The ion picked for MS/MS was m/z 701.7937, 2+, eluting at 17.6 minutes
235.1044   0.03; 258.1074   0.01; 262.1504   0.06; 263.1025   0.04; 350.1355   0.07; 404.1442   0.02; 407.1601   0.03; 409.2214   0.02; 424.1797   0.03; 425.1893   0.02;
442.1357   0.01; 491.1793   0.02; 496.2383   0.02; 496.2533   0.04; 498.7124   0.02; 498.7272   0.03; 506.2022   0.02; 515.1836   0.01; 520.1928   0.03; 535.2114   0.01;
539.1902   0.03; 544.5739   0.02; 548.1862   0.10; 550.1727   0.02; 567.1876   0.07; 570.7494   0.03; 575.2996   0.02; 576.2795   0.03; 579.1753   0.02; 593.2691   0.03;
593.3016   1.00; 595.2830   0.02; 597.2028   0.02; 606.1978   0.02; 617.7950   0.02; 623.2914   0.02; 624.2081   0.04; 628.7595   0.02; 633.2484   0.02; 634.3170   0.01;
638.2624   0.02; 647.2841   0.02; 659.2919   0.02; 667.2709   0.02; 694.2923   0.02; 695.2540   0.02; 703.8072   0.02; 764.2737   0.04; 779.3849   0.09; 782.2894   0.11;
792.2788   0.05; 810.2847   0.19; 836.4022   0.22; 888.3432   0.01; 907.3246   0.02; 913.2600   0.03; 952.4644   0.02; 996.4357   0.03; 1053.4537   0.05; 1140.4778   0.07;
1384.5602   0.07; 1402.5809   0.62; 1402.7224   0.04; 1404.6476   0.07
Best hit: FDSGC(+57.02)GWPSFSR
How sure: very strong, 99%
Modifications: carbamidomethylation on C5; Precursor mass error: -3.1 ppm; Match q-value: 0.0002; Protein: Multifunctional fusion protein (msrB, B2UQK3); Taxon: Akkermansia muciniphila; Neutral mass: 1401.573 Da; Order taken from the database: F1-D2, S11-R12
Matched peaks:
235.1044   0.03 = a2; 258.1074   0.01 = unknown; 262.1504   0.06 = y2; 263.1025   0.04 = b2; 350.1355   0.07 = b3; 404.1442   0.02 = unknown; 407.1601   0.03 = b4; 409.2214   0.02 = y3; 424.1797   0.03 = unknown; 425.1893   0.02 = unknown;
442.1357   0.01 = unknown; 491.1793   0.02 = unknown; 496.2383   0.02 = unknown; 496.2533   0.04 = y4; 498.7124   0.02 = unknown; 498.7272   0.03 = y8++; 506.2022   0.02 = unknown; 515.1836   0.01 = unknown; 520.1928   0.03 = unknown; 535.2114   0.01 = unknown;
539.1902   0.03 = a5; 544.5739   0.02 = unknown; 548.1862   0.10 = unknown; 550.1727   0.02 = unknown; 567.1876   0.07 = b5; 570.7494   0.03 = y10++; 575.2996   0.02 = y5-H2O; 576.2795   0.03 = y5-NH3; 579.1753   0.02 = unknown; 593.2691   0.03 = unknown;
593.3016   1.00 = y5; 595.2830   0.02 = unknown; 597.2028   0.02 = unknown; 606.1978   0.02 = b6-H2O; 617.7950   0.02 = unknown; 623.2914   0.02 = unknown; 624.2081   0.04 = b6; 628.7595   0.02 = unknown; 633.2484   0.02 = unknown; 634.3170   0.01 = unknown;
638.2624   0.02 = unknown; 647.2841   0.02 = unknown; 659.2919   0.02 = unknown; 667.2709   0.02 = unknown; 694.2923   0.02 = unknown; 695.2540   0.02 = unknown; 703.8072   0.02 = unknown; 764.2737   0.04 = unknown; 779.3849   0.09 = y6; 782.2894   0.11 = a7;
792.2788   0.05 = b7-H2O; 810.2847   0.19 = b7; 836.4022   0.22 = y7; 888.3432   0.01 = unknown; 907.3246   0.02 = b8; 913.2600   0.03 = unknown; 952.4644   0.02 = unknown; 996.4357   0.03 = y8; 1053.4537   0.05 = y9; 1140.4778   0.07 = y10;
1384.5602   0.07 = unknown; 1402.5809   0.62 = precursor; 1402.7224   0.04 = unknown; 1404.6476   0.07 = unknown

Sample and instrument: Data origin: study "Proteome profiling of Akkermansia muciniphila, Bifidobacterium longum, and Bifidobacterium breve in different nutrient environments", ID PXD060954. Sample species: Akkermansia muciniphila ATCC BAA-835. Protease used: trypsin. The data come from timsTOF Pro.